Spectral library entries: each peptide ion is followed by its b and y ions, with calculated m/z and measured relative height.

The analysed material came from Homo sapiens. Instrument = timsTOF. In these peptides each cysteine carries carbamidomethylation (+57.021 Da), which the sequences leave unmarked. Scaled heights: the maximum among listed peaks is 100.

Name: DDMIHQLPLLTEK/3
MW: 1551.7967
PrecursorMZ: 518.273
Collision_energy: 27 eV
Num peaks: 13
407.2577 37 y_7++
427.1973 57 b_7++
490.2871 44 y_4
539.8164 36 y_9++
596.3585 49 y_10++
603.3712 20 y_5
661.8787 100 y_11++
700.4240 46 y_6
740.3032 34 b_6
853.3873 17 b_7
941.5666 11 y_8
950.4400 31 b_8
1078.6255 12 y_9

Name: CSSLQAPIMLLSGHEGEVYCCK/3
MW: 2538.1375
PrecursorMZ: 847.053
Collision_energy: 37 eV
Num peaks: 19
248.0699 42 b_2
335.1020 32 b_3
448.1860 28 b_4
467.1741 43 y_3
576.2446 100 b_5
591.2393 66 y_9++
630.2374 33 y_4
647.2817 51 b_6
719.8081 35 y_12++
729.3058 35 y_5
841.4055 47 b_16++
857.4186 31 b_8
915.3699 18 y_7
946.9388 51 y_16++
982.4573 42 y_17++
1046.4867 68 y_18++
1103.0287 25 y_19++
1146.5447 52 y_20++
1190.0607 39 y_21++

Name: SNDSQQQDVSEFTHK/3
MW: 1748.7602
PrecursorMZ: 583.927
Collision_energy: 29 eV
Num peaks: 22
284.1717 88 y_2
317.1092 64 b_3
374.6848 58 y_6++
385.2194 41 y_3
404.1412 67 b_4
532.1998 40 b_5
532.2878 50 y_4
545.7618 100 y_9++
609.7911 48 y_10++
660.2584 37 b_6
661.3304 40 y_5
673.8204 60 y_11++
717.3364 54 y_12++
748.3624 57 y_6
774.8499 61 y_13++
788.3170 34 b_7
831.8713 35 y_14++
847.4308 25 y_7
903.3439 14 b_8
962.4578 51 y_8
1090.5164 17 y_9
1218.5750 14 y_10

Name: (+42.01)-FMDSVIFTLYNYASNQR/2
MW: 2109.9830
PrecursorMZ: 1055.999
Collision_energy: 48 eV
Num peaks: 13
436.1537 55 b_3
504.2525 61 y_4
523.1857 80 b_4
575.2896 51 y_5
622.2542 49 b_5
735.3382 45 b_6
852.3959 50 y_7
882.4066 34 b_7
1015.4592 59 y_8
1128.5432 52 y_9
1229.5909 36 y_10
1259.6017 100 b_10
1376.6593 52 y_11